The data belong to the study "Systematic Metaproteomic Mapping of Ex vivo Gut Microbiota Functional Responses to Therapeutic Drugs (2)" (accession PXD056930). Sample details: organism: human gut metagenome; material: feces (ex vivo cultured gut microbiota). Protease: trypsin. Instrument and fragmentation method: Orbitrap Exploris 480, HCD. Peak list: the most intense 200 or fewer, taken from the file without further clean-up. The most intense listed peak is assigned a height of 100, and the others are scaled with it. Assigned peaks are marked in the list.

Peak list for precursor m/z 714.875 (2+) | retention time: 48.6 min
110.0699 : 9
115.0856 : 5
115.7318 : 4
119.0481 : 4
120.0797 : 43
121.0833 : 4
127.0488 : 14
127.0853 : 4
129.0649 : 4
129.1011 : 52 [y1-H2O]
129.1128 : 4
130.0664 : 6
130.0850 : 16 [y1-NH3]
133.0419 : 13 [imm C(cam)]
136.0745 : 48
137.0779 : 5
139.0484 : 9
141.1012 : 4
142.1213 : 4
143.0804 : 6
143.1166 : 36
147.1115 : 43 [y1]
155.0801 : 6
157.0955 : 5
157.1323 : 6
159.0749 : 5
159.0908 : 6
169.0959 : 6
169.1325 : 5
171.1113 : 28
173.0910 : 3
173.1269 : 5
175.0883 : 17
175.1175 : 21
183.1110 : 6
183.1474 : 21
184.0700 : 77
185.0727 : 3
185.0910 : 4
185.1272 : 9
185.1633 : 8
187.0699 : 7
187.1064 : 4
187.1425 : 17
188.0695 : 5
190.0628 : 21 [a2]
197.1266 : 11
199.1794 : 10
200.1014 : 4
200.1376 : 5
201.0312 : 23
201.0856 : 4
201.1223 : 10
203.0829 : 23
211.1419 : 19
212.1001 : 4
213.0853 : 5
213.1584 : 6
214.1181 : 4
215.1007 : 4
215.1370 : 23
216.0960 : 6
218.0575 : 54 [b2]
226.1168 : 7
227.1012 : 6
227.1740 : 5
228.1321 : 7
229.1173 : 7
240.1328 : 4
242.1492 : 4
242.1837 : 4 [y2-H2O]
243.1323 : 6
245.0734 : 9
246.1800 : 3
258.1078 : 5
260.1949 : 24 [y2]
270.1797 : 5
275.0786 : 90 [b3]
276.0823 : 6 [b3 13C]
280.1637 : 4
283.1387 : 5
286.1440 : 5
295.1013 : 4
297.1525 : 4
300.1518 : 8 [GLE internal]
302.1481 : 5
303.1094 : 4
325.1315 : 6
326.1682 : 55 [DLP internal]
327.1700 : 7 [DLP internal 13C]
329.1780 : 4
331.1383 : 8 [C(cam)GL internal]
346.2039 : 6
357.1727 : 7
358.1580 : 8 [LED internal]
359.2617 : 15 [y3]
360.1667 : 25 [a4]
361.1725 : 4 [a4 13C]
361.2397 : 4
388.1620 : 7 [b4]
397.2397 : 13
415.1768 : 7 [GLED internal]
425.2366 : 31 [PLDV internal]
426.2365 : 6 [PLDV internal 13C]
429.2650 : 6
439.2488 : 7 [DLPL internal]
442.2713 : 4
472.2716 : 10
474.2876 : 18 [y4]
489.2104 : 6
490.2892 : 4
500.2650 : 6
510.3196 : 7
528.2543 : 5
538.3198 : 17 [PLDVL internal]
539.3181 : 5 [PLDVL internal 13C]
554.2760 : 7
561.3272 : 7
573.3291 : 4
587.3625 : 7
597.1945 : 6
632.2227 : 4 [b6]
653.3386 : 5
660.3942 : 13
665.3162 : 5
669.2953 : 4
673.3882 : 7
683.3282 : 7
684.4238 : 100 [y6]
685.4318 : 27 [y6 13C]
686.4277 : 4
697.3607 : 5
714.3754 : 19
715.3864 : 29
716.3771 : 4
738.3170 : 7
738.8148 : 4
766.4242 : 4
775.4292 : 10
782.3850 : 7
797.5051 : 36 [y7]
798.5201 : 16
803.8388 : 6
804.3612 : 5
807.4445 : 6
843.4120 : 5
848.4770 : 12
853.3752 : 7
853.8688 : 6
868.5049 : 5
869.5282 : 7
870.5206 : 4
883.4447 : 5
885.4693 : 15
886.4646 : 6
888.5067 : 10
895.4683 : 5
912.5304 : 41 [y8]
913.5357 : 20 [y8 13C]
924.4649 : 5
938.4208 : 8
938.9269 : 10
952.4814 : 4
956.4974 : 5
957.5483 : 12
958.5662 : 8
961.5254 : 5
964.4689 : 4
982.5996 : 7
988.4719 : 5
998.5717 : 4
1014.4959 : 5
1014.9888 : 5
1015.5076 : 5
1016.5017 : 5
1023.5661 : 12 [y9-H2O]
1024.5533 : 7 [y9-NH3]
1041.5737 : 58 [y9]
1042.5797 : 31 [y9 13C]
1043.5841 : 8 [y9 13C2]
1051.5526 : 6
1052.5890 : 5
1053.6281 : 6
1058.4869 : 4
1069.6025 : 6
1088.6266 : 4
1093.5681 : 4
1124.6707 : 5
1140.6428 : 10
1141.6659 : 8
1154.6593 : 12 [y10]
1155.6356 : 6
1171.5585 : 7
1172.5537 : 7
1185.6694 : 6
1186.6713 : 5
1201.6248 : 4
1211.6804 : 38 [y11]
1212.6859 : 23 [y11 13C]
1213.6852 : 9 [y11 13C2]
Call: GC(cam)GLEDLPLDVLK (confidence 99%)
Matched intensity: 43%; Cleavages seen: 10 of 12; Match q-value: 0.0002